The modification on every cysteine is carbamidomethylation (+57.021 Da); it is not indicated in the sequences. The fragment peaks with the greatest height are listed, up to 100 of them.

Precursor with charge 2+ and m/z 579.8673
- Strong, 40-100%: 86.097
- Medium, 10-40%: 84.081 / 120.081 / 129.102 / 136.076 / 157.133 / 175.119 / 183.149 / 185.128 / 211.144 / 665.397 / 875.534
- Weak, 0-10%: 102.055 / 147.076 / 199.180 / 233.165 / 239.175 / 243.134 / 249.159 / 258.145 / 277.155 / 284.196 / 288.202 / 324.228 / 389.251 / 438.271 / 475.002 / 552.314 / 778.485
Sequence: ALVPIIYTIR
Match probability: 0.99
Other contenders: none close
Precursor mass error: +2.4 ppm
Matched intensity: 71%
Bonds covered: 8 of 9
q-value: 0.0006
Interpreted peaks: 86.10 is imm(L/I), 136.08 is imm(Y), 157.13 is a2+, 175.12 is y1+, 183.15 is PI-CO internal, 185.13 is b2+, 211.14 is PI internal, 249.16 is IY-CO internal, 277.16 is IY internal, 284.20 is b3+, 288.20 is y2+, 324.23 is PII internal, 389.25 is y3+, 438.27 is y7++, 552.31 is y4+, 665.40 is y5+, 778.49 is y6+, 875.53 is y7+

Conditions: Protease used: trypsin. Instrument of acquisition: Q Exactive HF.